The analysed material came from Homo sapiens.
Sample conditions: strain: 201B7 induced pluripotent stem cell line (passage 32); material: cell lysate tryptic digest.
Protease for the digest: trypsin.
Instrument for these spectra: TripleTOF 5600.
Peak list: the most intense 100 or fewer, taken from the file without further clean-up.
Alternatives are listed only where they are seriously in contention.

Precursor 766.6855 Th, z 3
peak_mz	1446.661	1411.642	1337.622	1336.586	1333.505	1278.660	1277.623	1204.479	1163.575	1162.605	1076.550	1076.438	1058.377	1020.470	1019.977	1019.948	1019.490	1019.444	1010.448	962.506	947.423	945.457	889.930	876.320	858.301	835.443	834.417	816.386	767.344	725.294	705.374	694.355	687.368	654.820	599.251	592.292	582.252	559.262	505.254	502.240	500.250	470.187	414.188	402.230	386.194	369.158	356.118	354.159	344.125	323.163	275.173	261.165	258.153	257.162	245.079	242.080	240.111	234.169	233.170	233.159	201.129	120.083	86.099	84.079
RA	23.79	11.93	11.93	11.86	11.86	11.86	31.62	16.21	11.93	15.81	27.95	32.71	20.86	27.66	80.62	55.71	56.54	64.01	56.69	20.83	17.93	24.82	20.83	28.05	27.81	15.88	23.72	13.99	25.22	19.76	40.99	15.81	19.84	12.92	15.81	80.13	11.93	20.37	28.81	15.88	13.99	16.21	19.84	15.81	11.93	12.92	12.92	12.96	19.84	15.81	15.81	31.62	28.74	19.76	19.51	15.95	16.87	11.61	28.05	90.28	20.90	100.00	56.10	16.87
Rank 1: FLGSDEEDKDSLQELSTEQK [0.99]
PTMs: none
Calculated mass: 2297.0547 Da
Explained intensity: 44%
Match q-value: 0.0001
Protein match: Nuclear pore complex protein Nup88 (NUP88, Q99567)
Organism: Homo sapiens
Precursor neutral mass: 2297.035 Da
Order taken from the database: F1-L2, G3-S4, E6-K9, S11-L12, T17-E18, Q19-K20
Ion assignments: 275.173 y2, 505.254 y4, 592.292 y5, 705.374 y6, 834.417 y7, 1162.605 y10, 1277.623 y11, 889.930 y15²⁺, 947.423 y16²⁺, 1019.444 y18²⁺, 1336.586 b12, 257.162 y2-H2O, 687.368 y6-H2O, 945.457 y8-NH3, 694.355 y12-H2O²⁺, 816.386 y14-H2O²⁺, 1010.448 y18-H2O²⁺, 1446.661 b13-H2O, 84.079 imm(K-NH3), 86.099 imm(L/I), 120.083 imm(F), 1019.948 y18²⁺+i